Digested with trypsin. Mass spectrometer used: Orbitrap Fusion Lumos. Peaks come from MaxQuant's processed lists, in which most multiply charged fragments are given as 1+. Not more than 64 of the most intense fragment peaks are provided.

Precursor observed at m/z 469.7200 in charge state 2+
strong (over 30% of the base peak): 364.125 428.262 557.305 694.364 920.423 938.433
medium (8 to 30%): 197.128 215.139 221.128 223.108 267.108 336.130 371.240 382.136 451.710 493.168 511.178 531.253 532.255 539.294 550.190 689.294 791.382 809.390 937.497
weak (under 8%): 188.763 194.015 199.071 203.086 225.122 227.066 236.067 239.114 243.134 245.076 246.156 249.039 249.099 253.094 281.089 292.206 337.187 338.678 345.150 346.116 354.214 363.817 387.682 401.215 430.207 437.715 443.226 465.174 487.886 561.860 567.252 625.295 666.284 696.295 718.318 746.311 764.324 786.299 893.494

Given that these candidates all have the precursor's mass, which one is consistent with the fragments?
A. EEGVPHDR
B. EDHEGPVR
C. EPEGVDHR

EDHEGPVR (B).

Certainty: 0.99
Annotated peaks: 371.24 is y3, 428.26 is y4, 557.31 is y5, 694.36 is y6, 809.39 is y7, 245.08 is b2, 382.14 is b3, 511.18 is b4, 764.32 is b7, 354.21 is y3-17, 539.29 is y5-18, 338.68 is y6-18(2+), 791.38 is y7-18, 227.07 is b2-18, 364.13 is b3-18, 493.17 is b4-18, 550.19 is b5-18, 746.31 is b7-18, 938.43 is precursor, 197.13 is internal-PV, 239.11 is internal-HE-28, 249.10 is internal-HE-18, 253.09 is internal-DH, 267.11 is internal-HE